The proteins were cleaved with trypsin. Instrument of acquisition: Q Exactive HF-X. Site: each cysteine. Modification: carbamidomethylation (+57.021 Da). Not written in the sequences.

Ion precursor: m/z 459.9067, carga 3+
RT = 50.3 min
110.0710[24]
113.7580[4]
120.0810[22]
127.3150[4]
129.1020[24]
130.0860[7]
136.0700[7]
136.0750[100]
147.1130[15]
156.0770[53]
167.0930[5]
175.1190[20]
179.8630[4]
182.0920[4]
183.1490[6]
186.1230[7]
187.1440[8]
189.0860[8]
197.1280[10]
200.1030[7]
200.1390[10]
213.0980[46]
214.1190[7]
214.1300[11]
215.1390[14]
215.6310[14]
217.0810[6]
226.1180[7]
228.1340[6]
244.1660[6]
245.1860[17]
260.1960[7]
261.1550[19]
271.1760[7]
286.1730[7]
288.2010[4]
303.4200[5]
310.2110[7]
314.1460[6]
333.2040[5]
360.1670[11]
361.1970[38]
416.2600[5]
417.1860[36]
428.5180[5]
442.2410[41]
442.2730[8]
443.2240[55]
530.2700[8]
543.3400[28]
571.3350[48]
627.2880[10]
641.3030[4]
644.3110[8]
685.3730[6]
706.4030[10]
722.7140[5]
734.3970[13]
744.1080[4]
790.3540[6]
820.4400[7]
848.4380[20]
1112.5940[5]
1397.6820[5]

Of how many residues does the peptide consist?
Number of residues: 12.

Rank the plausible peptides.
GRFPLYNLGFGH [near certain, 99%]

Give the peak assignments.
immonium H = 110.0710, immonium F = 120.0810, immonium Y = 136.0750, y1+ = 156.0770, internal NL-CO = 200.1390, y2+ = 213.0980, b2+ = 214.1300, internal NL = 228.1340, b5++ = 286.1730, y6-NH3++ = 314.1460, a3+ = 333.2040, y3+ = 360.1670, b3+ = 361.1970, y4+ = 417.1860, y5+ = 530.2700, a5+ = 543.3400, b5+ = 571.3350, y6-NH3+ = 627.2880, y6+ = 644.3110, a6+ = 706.4030, b6+ = 734.3970, y7-NH3+ = 790.3540, a7+ = 820.4400, b7+ = 848.4380

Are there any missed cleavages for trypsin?
Missed cleavage count: 1; located after R2.

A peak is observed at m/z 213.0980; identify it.
For m/z 213.0980, the assignment is y2+: the last 2 residues (GH), charge 1+.